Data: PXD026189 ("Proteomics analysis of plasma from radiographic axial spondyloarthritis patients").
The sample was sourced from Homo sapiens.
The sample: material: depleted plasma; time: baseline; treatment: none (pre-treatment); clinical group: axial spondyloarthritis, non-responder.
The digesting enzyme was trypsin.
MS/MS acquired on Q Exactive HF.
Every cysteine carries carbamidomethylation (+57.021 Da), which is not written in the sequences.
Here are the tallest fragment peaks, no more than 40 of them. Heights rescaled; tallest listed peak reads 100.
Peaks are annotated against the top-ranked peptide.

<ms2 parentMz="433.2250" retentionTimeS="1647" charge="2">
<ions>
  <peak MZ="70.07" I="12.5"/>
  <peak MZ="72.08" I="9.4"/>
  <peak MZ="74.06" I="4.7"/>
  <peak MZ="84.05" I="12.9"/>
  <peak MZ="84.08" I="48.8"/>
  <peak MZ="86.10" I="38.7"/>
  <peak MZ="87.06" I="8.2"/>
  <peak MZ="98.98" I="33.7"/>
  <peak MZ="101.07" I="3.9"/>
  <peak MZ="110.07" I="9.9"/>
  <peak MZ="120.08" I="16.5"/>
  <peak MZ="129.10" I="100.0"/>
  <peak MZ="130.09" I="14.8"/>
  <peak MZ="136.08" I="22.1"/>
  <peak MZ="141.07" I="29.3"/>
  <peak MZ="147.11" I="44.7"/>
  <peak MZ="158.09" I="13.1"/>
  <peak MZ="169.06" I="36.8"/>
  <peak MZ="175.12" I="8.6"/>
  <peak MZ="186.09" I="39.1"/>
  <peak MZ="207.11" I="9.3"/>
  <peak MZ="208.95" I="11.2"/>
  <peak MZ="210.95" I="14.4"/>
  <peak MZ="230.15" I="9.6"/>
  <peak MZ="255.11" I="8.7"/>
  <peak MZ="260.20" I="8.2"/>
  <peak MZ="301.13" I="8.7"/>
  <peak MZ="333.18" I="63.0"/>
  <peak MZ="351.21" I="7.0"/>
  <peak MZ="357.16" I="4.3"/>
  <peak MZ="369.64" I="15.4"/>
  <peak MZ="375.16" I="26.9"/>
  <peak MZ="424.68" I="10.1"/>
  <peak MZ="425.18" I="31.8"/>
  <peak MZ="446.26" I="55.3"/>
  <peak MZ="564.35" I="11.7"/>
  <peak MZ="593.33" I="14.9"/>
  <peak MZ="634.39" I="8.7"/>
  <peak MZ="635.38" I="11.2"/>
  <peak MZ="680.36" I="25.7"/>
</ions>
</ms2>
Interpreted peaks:
| m/z | ion |
|---|---|
| 147.11 | y1 +K |
| 333.18 | y3 +GE |
| 446.26 | y4 +L |
| 593.33 | y5 +F |
| 680.36 | y6 +S |
| 186.09 | b2 +AN |
| 129.10 | y1-H2O |
| 130.09 | y1-NH3 |
| 169.06 | b2-NH3 |
| 255.11 | b3-H2O |
| 158.09 | a2 |
| 84.05 | imm. E-H2O |
| 84.08 | imm. K-NH3 |
| 86.10 | imm. L/I |
| 87.06 | imm. N |
| 120.08 | imm. F |
Likeliest peptide: ANSFLGEK
Posterior probability: 0.99
Elemental formula: C38H60N10O13 | Precursor mass error: +1.5 ppm | Matched intensity: 63% | Backbone bonds with an ion: 5 of 7 | Protein match: Complement C4-A (C4A, P0C0L4) | Residues: 1175-1182 | Organism: Homo sapiens